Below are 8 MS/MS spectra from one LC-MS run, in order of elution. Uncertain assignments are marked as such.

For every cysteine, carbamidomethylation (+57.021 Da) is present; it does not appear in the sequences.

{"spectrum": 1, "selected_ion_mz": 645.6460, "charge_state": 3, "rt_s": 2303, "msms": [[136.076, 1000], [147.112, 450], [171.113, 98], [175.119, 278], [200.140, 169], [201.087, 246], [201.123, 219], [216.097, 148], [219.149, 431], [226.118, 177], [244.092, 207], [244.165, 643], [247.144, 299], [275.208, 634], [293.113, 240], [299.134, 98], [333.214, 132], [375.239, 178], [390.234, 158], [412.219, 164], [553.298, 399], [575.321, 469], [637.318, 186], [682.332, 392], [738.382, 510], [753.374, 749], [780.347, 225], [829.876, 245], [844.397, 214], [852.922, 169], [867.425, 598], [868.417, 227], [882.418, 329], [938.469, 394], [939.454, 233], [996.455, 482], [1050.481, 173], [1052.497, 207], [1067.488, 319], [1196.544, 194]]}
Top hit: KFVAEYEANEAEYDKK isolated at M+1
Certainty: confident
Alternatives: none close
Modifications: none | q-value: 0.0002 | Measured neutral mass: 1933.916 Da (M+1 peak)
Ion assignments: imm Y 136.076; y1 147.112; VA internal 171.113; AE internal 201.087; NE-CO internal 216.097; FV-CO internal 219.149; NE internal 244.092; FV internal 247.144; y2 275.208; EY internal 293.113; b3 375.239; y3 390.234; y4 553.298; b5 575.321; y5 682.332; b6 738.382; y6 753.374; y13^2 780.347; y14^2 829.876; b7 867.425; y7 882.418; b8 938.469; y8 996.455; y9-NH3 1050.481; b9 1052.497; y9 1067.488; y10 1196.544

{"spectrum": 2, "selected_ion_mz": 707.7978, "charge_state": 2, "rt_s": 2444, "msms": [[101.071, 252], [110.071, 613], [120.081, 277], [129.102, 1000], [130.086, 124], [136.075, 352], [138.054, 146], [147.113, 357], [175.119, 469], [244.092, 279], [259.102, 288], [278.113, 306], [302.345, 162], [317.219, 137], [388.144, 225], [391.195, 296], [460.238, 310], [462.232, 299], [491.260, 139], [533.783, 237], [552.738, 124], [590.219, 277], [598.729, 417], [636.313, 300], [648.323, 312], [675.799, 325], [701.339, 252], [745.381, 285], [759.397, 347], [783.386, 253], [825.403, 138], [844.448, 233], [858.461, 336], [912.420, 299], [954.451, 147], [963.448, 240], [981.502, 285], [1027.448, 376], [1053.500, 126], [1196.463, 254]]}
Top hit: SGNEDEFRNM[+15.9949]VT
Certainty: confident
Alternatives: none close
Modifications: oxidation on M10 | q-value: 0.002 | Measured neutral mass: 1413.581 Da
Ion assignments: imm F 120.081; b3 259.102; b4 388.144; b10-NH3^2 590.219; b10^2 598.729; y5 636.313; parent-CH4SO^2 675.799; y6 783.386; y7 912.420; y8-CH4SO 963.448; y8 1027.448; b10 1196.463

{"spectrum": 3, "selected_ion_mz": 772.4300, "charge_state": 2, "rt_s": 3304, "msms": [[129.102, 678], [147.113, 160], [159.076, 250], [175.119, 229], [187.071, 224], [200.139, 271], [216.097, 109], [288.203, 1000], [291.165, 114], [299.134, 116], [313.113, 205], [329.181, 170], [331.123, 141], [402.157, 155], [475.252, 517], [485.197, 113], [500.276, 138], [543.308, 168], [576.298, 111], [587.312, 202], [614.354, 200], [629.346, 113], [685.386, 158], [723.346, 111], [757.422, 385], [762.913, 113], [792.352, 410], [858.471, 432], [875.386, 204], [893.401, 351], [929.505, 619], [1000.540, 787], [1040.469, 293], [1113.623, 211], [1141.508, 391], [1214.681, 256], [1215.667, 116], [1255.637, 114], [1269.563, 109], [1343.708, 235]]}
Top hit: AKETLAATGISPDIR isolated at M+1
Certainty: confident
Alternatives: none close
Modifications: none | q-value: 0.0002 | Measured neutral mass: 1542.845 Da (M+1 peak)
Ion assignments: TG internal 159.076; y1 175.119; b2 200.139; y2 288.203; b3 329.181; y4 500.276; b5 543.308; y5 587.312; b6 614.354; b7 685.386; y7 757.422; parent-H2O^2 762.913; y8 858.471; y9 929.505; y10 1000.540; y11 1113.623; y12 1214.681; b13 1255.637; y13 1343.708

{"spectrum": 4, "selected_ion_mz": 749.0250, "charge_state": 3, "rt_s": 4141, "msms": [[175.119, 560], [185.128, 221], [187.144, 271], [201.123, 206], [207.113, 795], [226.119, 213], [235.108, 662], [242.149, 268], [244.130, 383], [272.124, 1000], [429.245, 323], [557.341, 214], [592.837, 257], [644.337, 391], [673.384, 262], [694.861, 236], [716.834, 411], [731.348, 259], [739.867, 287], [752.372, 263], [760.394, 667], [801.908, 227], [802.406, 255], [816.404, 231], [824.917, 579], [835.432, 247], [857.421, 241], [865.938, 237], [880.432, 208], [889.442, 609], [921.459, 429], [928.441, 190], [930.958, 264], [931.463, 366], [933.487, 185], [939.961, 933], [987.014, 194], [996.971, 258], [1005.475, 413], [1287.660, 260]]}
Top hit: AYMTEEGYDEVMGARPLRR isolated at M+1
Certainty: probable
Alternatives: none close
Modifications: none | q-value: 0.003 | Measured neutral mass: 2244.053 Da (M+1 peak)
Ion assignments: y1 175.119; a2 207.113; b2 235.108; y10^2 592.837; y13^2 760.394; y14-NH3^2 816.404; y14^2 824.917; y15-H2O^2 880.432; y15^2 889.442; y16-H2O^2 930.958; y16-H2O^2 iso1 931.463; y16^2 939.961; y17-NH3^2 996.971; y17^2 1005.475

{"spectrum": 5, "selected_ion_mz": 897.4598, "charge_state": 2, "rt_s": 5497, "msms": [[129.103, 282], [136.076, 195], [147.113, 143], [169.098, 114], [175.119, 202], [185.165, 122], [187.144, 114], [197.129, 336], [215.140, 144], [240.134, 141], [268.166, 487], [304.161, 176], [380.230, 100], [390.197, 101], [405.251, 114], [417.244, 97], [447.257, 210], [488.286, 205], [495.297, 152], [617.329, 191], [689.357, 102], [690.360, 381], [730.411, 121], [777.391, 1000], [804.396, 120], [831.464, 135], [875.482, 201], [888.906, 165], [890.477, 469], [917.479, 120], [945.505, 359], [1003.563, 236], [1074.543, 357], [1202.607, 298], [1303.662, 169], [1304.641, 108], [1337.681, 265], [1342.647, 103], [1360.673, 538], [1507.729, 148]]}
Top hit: LTAFGTQENTLEAIER isolated at M+1
Certainty: confident
Alternatives: none close
Modifications: none | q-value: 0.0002 | Measured neutral mass: 1792.905 Da (M+1 peak)
Ion assignments: y1 175.119; a2 187.144; b2-H2O 197.129; b2 215.140; b3-H2O 268.166; y2 304.161; y3 417.244; y4 488.286; y5 617.329; y6 730.411; y7 831.464; y8 945.505; y9 1074.543; y10 1202.607; y11 1303.662; y12-H2O 1342.647; y12 1360.673; y13 1507.729

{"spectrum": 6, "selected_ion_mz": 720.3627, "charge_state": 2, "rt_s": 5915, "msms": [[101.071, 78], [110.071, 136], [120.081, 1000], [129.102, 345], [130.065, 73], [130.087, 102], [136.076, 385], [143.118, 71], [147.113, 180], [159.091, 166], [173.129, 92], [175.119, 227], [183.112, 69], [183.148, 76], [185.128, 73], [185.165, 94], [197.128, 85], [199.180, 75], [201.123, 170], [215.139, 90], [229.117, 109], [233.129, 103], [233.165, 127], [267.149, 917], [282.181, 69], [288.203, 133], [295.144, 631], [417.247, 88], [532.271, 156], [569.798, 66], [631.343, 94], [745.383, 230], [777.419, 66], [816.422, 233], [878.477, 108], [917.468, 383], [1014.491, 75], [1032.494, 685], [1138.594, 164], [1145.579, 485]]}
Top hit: no peptide assigned
Measured neutral mass: 1438.711 Da

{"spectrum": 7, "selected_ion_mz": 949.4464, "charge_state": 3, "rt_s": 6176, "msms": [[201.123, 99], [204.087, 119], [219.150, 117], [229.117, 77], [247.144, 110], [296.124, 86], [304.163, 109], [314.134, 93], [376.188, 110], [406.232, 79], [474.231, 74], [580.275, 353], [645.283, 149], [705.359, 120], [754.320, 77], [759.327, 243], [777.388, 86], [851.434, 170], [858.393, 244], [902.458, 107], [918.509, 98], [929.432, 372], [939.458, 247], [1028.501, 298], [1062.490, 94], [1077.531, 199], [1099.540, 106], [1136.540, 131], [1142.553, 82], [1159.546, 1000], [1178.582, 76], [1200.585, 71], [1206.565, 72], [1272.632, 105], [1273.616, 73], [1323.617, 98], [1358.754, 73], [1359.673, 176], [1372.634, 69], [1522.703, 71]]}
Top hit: YGADKAVSFPDTAYSLPCYYAVTGTK isolated at M+1
Certainty: probable
Alternatives: none close
Modifications: only the fixed ones | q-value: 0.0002 | Measured neutral mass: 2845.317 Da (M+1 peak)
Ion assignments: PDT-H2O internal 296.124; PDT internal 314.134; y4 406.232; y10^2 580.275; b7 705.359; PCYYAV internal 754.320; y8 902.458; b9 939.458; y9 1062.490; y10 1159.546; y11 1272.632; b13 1323.617; y12 1359.673; y13 1522.703

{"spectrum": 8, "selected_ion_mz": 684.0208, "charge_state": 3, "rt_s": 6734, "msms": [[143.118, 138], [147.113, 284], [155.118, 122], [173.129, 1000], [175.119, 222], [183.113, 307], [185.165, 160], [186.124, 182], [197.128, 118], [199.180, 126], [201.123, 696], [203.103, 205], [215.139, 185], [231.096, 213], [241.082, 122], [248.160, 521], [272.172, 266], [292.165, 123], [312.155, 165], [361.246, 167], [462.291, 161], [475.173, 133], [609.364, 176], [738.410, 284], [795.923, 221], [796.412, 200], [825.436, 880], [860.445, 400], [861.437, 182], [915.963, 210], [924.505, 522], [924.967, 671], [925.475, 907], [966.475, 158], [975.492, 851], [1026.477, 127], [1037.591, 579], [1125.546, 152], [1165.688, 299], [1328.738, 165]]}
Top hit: VTEEDFYKLVSEFTITK isolated at M+1
Certainty: confident
Alternatives: none close
Modifications: none | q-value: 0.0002 | Protein match: Bile salt-activated lipase (CEL, P19835) | Taxon: Homo sapiens | Measured neutral mass: 2049.041 Da (M+1 peak)
Ion assignments: y1 147.113; a2 173.129; b2-H2O 183.113; TI-H2O internal 197.128; b2 201.123; TE-CO internal 203.103; TI internal 215.139; TE internal 231.096; y2 248.160; YK internal 292.165; b3-H2O 312.155; y3 361.246; y4 462.291; y5 609.364; y6 738.410; y13^2 795.923; y7 825.436; y14^2 860.445; y15-H2O^2 915.963; y8 924.505; y15^2 924.967; y15^2 iso1 925.475; y16^2 975.492; y9 1037.591; b9 1125.546; y10 1165.688; y11 1328.738

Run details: Digestion was done with trypsin.